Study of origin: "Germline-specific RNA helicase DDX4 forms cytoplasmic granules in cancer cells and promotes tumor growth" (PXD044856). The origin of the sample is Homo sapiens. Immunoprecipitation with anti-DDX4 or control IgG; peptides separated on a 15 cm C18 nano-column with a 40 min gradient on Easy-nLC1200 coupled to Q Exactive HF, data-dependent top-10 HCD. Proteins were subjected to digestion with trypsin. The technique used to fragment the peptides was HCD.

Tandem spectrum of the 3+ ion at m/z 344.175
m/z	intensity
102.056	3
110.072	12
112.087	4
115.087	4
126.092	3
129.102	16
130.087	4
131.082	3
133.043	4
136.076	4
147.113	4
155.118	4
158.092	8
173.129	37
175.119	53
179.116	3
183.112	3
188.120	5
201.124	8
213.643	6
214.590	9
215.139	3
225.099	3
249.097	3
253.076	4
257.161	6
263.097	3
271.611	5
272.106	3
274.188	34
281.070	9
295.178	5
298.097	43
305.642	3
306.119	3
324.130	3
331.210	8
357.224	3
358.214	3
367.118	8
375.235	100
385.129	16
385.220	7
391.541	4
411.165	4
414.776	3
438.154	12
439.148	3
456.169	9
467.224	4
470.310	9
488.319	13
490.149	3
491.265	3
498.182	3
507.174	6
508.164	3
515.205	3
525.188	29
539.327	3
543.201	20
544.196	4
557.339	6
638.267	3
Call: C[+57.0215]HSASLTVR (0.99)
Elemental formula: C41H71N15O14S
Intensity explained: 75%
Protein match: Non-POU domain-containing octamer-binding protein (NONO, Q15233)
Peptide ends: one end was not made by the enzyme
Stretches of unproven order: C1-H2
Peak annotations:
102.056	3	none
110.072	12	imm. H
112.087	4	imm. R-NH3
115.087	4	none
126.092	3	none
129.102	16	none
130.087	4	none
131.082	3	none
133.043	4	a1+
136.076	4	none
147.113	4	none
155.118	4	none
158.092	8	y1-NH3+
173.129	37	internal SL-CO
175.119	53	y1+
179.116	3	y3-H2O++
183.112	3	internal SL-H2O
188.120	5	y3++
201.124	8	internal SL
213.643	6	none
214.590	9	none
215.139	3	internal LT
225.099	3	internal HS
249.097	3	none
253.076	4	none
257.161	6	y2-NH3+
263.097	3	b5-H2O++
271.611	5	none
272.106	3	b5++
274.188	34	y2+
281.070	9	none
295.178	5	none
298.097	43	b2+
305.642	3	none
306.119	3	none
324.130	3	none
331.210	8	none
357.224	3	y3-H2O+
358.214	3	none
367.118	8	b3-H2O+
375.235	100	y3+
385.129	16	b3+
385.220	7	none
391.541	4	none
411.165	4	none
414.776	3	none
438.154	12	b4-H2O+
439.148	3	none
456.169	9	b4+
467.224	4	none
470.310	9	y4-H2O+
488.319	13	y4+
490.149	3	none
491.265	3	none
498.182	3	none
507.174	6	none
508.164	3	none
515.205	3	a5+
525.188	29	b5-H2O+
539.327	3	none
543.201	20	b5+
544.196	4	none
557.339	6	y5-H2O+
638.267	3	b6-H2O+